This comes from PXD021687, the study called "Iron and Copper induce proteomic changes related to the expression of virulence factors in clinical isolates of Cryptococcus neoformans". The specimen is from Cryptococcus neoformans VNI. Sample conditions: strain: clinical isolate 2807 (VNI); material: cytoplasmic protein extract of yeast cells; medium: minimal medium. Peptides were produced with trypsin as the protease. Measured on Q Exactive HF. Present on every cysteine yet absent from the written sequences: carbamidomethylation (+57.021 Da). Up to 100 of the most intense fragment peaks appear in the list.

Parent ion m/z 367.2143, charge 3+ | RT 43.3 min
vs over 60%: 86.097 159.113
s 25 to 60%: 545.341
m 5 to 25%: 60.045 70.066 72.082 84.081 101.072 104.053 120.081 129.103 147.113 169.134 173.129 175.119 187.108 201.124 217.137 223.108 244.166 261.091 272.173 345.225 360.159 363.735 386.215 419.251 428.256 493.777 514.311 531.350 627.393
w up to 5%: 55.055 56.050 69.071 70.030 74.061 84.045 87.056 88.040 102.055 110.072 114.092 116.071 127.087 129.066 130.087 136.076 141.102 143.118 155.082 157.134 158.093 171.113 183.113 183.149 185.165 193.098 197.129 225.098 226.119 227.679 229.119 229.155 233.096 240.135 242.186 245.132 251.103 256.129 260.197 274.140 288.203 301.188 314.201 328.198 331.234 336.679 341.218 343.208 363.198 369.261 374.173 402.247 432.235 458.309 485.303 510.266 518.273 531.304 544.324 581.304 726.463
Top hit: LMEVLKNPR
Conf.: 99%
Chemical formula: C48H86N14O13S
Precursor mass error: -0.8 ppm
Share of listed intensity explained: 41%
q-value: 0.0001
Protein match: coproporphyrinogen oxidase (CNAG_02460, J9VRX8)
Residues: 420-428
Measured neutral mass: 1098.621 Da
Peak labels: imm L/I 86.097, y8 2+ 493.777, imm V 72.082, a2 217.137, imm K-NH3 84.081, imm P 70.066, y7 2+ 428.256, y7-H2O 2+ 419.251, y3 386.215, y4 514.311, y1 175.119, y5 627.393, imm M 104.053, y2 272.173, y6 2+ 363.735, internal MEV 360.159, imm N 87.056, imm E 102.055, y5 2+ 314.201, imm E-H2O 84.045, y6 726.463, b2 245.132, y1-NH3 158.093, b3 374.173
Likely co-fragmented peptide: SVSLGIR, charge 2, m/z 366.22; its peaks: b2 187.108, b3 274.140, y2 288.203, y3 345.225, y4 458.309, y5 545.341